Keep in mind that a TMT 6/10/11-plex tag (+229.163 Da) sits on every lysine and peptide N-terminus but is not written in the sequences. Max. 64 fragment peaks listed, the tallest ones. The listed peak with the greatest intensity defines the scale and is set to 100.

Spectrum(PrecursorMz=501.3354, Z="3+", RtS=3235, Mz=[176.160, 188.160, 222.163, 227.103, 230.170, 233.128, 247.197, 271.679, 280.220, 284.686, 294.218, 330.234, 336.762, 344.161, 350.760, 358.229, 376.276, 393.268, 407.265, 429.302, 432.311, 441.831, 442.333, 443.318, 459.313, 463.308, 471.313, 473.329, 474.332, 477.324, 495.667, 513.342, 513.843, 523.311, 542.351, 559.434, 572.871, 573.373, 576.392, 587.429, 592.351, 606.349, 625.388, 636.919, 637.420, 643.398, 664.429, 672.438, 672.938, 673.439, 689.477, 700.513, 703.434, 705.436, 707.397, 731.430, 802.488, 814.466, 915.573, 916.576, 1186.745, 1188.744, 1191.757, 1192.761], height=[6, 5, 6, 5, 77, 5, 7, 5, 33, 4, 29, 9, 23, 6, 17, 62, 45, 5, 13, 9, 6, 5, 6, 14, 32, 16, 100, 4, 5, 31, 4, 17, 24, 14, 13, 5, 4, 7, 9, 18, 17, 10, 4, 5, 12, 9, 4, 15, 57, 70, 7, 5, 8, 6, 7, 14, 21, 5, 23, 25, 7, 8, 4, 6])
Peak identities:
  376.276 y1 +K
  477.324 y2 +T
  592.351 y3 +D
  705.436 y4 +I
  802.488 y5 +P
  915.573 y6 +L
  587.429 b1 +K
  294.218 b1^2
  700.513 b2 +L
  350.760 b2^2
  513.342 b5^2 +PID
  459.313 y2-H2O
  559.434 a1
  230.170 tag ion
  916.576 y6 13C
Likeliest peptide: KLPIDTK, probability 99%
Modified residues: only the fixed ones; Chemical formula: C61[13C]12H127N12[15N]3O17; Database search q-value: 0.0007; Observed mass: 1500.984 Da; Order taken from the database: none

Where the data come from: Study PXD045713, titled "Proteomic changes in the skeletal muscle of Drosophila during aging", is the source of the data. Biological source: Drosophila melanogaster. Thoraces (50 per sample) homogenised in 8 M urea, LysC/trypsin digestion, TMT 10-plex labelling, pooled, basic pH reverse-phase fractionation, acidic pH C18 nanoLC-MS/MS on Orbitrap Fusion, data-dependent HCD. Conditions of this sample: run type: fraction series; strain: w1118; material: thorax (skeletal muscle), male; mixed conditions: age 1 week and 8 weeks; fraction: 7. Digestion enzyme: trypsin. Acquired on Orbitrap Fusion with HCD.